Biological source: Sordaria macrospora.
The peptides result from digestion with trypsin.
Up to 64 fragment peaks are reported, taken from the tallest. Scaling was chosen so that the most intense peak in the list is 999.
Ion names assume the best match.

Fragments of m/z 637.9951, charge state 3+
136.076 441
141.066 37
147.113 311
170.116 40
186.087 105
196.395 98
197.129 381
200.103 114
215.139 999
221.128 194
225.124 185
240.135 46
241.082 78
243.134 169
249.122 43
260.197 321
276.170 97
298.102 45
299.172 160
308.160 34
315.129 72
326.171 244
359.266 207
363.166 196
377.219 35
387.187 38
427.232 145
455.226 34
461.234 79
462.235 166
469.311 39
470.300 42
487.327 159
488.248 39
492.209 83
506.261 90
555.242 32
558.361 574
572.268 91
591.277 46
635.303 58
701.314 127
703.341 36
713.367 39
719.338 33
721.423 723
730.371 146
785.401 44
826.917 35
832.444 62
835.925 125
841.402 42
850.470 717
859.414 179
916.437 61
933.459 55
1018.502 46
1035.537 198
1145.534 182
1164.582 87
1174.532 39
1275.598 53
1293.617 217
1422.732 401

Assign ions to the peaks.
147.11 y1 +K, 260.20 y2 +I, 359.27 y3 +V, 487.33 y4 +Q, 558.36 y5 +A, 721.42 y6 +Y, 850.47 y7 +E, 1035.54 y9 +GQ, 1164.58 y10 +E, 1293.62 y11 +E, 243.13 b2 +EL, 469.31 y4-H2O, 470.30 y4-NH3, 826.92 y14-NH3^2, 225.12 b2-H2O, 326.17 b3-H2O, 730.37 b6-H2O, 859.41 b7-H2O, 916.44 b8-H2O, 1174.53 b10-NH3, 215.14 a2, 186.09 int. GQ, 200.10 int. AQ, 221.13 int. TF-CO, 249.12 int. TF, 276.17 int. FK, 299.17 int. AQV, 315.13 int. EGQ, 363.17 int. YAQ, 377.22 int. TFK, 387.19 int. KEE, 462.24 int. YAQV, 492.21 int. QEYA, 506.26 int. TFKE, 136.08 imm. Y

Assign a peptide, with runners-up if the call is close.
ELTFKEEGQEYAQVIK
Estimated confidence: 99%

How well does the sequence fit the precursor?
Theory gives m/z 637.9948; the error is then +0.5 ppm.